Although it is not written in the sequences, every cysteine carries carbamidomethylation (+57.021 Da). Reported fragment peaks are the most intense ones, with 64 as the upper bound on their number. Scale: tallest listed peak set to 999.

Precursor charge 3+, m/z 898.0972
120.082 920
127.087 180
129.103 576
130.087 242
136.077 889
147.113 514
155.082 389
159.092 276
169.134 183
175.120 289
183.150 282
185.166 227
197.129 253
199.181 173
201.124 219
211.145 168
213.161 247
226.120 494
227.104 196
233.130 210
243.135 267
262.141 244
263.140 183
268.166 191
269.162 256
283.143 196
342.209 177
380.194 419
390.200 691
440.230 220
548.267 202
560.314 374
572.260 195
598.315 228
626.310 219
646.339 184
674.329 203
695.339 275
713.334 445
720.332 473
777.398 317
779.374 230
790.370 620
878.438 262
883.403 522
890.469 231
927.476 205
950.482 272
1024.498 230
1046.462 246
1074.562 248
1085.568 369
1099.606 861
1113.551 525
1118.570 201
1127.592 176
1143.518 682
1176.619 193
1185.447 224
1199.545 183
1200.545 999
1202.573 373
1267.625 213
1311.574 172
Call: WPVGWPIGGYPGPQGPYYCGIGADK [firm, 99%]
Elemental formula: C128H174N30O33S
Mass error: +4.4 ppm
Cleavages seen: 14 of 24
Observed mass: 2691.270 Da
Order not shown by the fragments: W1-G4, P6-G9, P11-G12, P13-Q14, G20-I21, G22-A23
Peak identities:
* 127.087 = PG-CO internal
* 129.103 = y1-H2O
* 130.087 = y1-NH3
* 136.077 = immonium Y
* 147.113 = y1
* 155.082 = PG internal
* 159.092 = immonium W
* 169.134 = PV-CO internal
* 183.150 = PI-CO internal
* 197.129 = PV internal
* 211.145 = PI internal
* 226.120 = PQ internal
* 243.135 = y5-H2O²⁺
* 262.141 = y2
* 268.166 = PIG internal
* 283.143 = GPQ internal
* 380.194 = PGPQ internal
* 390.200 = y4
* 440.230 = b4
* 560.314 = y6
* 572.260 = y10²⁺
* 598.315 = a5
* 626.310 = b5
* 713.334 = y13²⁺
* 720.332 = y7
* 790.370 = y15²⁺
* 883.403 = y8
* 950.482 = b9
* 1046.462 = y9
* 1113.551 = b10
* 1143.518 = y10
* 1200.545 = y11
* 1267.625 = b12
* 1311.574 = y12-NH3

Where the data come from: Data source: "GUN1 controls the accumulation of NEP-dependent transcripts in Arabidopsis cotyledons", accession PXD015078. Source species: Arabidopsis thaliana. Protein digestion was performed with trypsin. Spectra from Q Exactive.